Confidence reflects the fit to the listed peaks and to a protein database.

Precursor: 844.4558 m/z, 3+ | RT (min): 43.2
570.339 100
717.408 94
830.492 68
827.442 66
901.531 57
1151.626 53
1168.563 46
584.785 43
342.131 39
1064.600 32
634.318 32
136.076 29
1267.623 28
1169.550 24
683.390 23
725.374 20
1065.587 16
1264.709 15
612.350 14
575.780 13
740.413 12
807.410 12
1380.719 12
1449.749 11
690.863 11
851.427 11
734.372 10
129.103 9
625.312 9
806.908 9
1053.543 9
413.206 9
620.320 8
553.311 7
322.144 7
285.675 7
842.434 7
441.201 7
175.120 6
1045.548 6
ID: RDLGGLAGSPEDVLSYALFPQVAR
ID confidence: secure, 99%
Mods: none
Error: +10.9 ppm
Intensity explained: 93%
Bonds covered: 15 of 23
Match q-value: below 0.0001
Protein: Acetyl-CoA carboxylase (DEACI_2500, A0A8S0WGS3)
Residues: 412-435
Observed mass: 2530.346 Da
Peaks accounted for: y(5)+ = 570.339, y(6)+ = 717.408, y(7)+ = 830.492, b(9)+ = 827.442, y(8)+ = 901.531, y(10)+ = 1151.626, b(12)+ = 1168.563, b(12)++ = 584.785, int PED = 342.131, y(9)+ = 1064.600, b(13)++ = 634.318, imm Y = 136.076, b(13)+ = 1267.623, b(7)+ = 683.390, b(15)-H2O++ = 725.374, y(11)+ = 1264.709, b(6)+ = 612.350, b(12)-H2O++ = 575.780, b(8)+ = 740.413, b(16)-H2O++ M+1 = 807.410, b(14)+ = 1380.719, b(15)-H2O+ = 1449.749, b(14)++ = 690.863, b(17)++ = 851.427, b(15)++ = 734.372, b(13)-H2O++ = 625.312, b(16)-H2O++ = 806.908, b(11)+ = 1053.543, y(5)-NH3+ = 553.311, int SYA = 322.144, y(5)++ = 285.675, b(17)-H2O++ = 842.434, int PEDV = 441.201, y(1)+ = 175.120, y(20)++ = 1045.548

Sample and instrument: Source species: Acididesulfobacillus acetoxydans. The sample: strain: DSM 29876; material: cells; medium: anoxic basal medium with glycerol and yeast extract; time: mid-exponential phase; treatment: sulfate as electron acceptor (20 mM sulfate). Proteolysis: trypsin. MS2 spectra: HCD, acquired on Orbitrap Exploris 480.